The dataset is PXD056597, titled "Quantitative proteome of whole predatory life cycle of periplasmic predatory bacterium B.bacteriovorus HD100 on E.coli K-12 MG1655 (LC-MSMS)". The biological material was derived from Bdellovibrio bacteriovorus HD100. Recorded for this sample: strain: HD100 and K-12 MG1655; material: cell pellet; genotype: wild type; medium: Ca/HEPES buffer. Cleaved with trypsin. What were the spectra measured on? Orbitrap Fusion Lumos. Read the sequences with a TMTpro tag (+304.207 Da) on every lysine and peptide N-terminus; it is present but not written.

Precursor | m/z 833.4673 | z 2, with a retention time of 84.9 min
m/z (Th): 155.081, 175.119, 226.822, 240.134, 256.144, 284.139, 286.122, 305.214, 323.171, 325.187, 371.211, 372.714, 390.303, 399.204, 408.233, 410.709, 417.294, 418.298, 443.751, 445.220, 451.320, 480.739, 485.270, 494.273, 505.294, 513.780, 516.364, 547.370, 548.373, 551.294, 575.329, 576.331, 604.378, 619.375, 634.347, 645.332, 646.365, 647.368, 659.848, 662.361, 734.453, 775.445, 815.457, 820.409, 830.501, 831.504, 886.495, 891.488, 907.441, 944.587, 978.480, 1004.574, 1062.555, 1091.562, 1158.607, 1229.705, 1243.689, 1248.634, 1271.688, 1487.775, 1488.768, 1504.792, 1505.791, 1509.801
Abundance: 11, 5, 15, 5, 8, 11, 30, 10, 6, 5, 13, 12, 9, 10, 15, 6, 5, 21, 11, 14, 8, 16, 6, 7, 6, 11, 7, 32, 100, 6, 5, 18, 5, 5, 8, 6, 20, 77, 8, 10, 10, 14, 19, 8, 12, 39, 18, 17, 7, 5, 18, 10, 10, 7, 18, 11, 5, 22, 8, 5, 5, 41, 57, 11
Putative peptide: LWSAEIPNLYR
ID confidence: fair, 65%
Also possible: LWSAEIPNIYR (speculative, 35%)
Precursor neutral mass: 1664.920 Da
Identified fragments (top candidate):
175.119	y1+
305.214	whole tag
323.171	y5-NH3++
390.303	a1+
418.298	b1+
604.378	b2+
645.332	y5-NH3+
662.361	y5+
775.445	y6+
891.488	b5+
1004.574	b6+
1062.555	y9+
1248.634	y10+
Likely also present: AEAAPAATGGGIPGMLPWPK [z=3] - y1+ 451.320, b2+ 505.294, y2+ 548.373, b3+ 576.331, b4+ 647.368, y3+ 734.453, b6+ 815.457, y4+ 831.504, b7+ 886.495, y5+ 944.587, b11+ 1158.607, y8+ 1229.705, b12+ 1271.688